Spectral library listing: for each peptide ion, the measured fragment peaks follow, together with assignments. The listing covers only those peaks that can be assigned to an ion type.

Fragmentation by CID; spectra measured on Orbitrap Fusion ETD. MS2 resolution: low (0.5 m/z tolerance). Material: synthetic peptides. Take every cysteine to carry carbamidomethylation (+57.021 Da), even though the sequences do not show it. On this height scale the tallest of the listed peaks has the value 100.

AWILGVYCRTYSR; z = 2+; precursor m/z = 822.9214
(813.79 | 100) (precursor-H2O^2)
(258.13 | 41) (b2)
(694.40 | 27) (y11^2)
(1101.51 | 26) (b9-H2O)
(1470.65 | 24) (b12)
(1087.50 | 24) (y8-NH3)
(371.22 | 24) (b3)
(1119.54 | 22) (b9)
(1370.65 | 20) (y11-NH3)
(526.35 | 19) (y4)
(945.43 | 18) (b8-H2O)
(1471.69 | 15) (b12 isotope)
(1005.43 | 15) (y7)
(787.45 | 13) (y12^2)
(637.72 | 13) (y10^2)
(1161.52 | 12) (y9)
(640.37 | 12) (b6)
(665.29 | 12) (y5-NH3)
(1371.64 | 11) (y11-NH3 isotope)
(1102.48 | 11) (b9-H2O isotope)
(1383.64 | 10) (b11)
(1088.49 | 10) (y8-NH3 isotope)
(963.50 | 9) (b8)
How sure: very high